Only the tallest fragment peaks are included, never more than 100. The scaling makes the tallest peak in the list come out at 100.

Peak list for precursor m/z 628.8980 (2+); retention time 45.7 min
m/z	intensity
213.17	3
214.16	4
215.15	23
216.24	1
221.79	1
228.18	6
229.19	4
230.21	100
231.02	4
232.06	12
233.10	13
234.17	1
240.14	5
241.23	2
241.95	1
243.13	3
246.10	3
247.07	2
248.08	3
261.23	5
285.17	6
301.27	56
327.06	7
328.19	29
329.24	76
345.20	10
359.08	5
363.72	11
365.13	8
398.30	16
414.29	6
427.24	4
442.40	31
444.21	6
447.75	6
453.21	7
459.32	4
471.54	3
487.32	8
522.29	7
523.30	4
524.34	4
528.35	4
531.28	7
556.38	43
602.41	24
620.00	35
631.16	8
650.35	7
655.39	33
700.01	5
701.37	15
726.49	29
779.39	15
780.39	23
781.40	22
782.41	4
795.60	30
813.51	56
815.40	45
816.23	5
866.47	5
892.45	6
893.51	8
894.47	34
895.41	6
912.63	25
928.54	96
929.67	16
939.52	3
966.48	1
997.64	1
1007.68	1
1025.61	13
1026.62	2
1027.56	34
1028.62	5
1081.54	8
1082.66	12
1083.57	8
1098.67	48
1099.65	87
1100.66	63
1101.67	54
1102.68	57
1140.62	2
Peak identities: [(214.16, "y2-H2O"), (215.15, "y2-NH3"), (232.06, "y2"), (301.27, "a1"), (328.19, "y3-NH3"), (329.24, "b1"), (345.20, "y3"), (414.29, "a2"), (427.24, "y4-NH3"), (442.40, "b2"), (444.21, "y4"), (528.35, "a3"), (531.28, "y5"), (556.38, "b3"), (602.41, "y6"), (620.00, "precursor-H2O²⁺"), (655.39, "b4"), (701.37, "y7"), (726.49, "b5"), (813.51, "b6"), (815.40, "y8"), (816.23, "y8 iso1"), (912.63, "b7"), (928.54, "y9"), (929.67, "y9 iso1"), (1007.68, "b8-H2O"), (1025.61, "b8"), (1026.62, "b8 iso1"), (1082.66, "b9"), (1083.57, "b9 iso1")]
Proposed sequence: [TMT6plex]-VINVASVLGR - very strong, 99%
Mods: a TMT 6/10/11-plex tag on the N-terminus; Error: -0.1 ppm; Matched intensity: 48%; Bonds covered: 9 of 9; Observed mass: 1255.781 Da

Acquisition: Material from Mus musculus was analysed. Peptides were produced with trypsin as the protease. For these measurements the instrument was Orbitrap Eclipse. Fragment masses are of low resolution, good to about 0.5 m/z.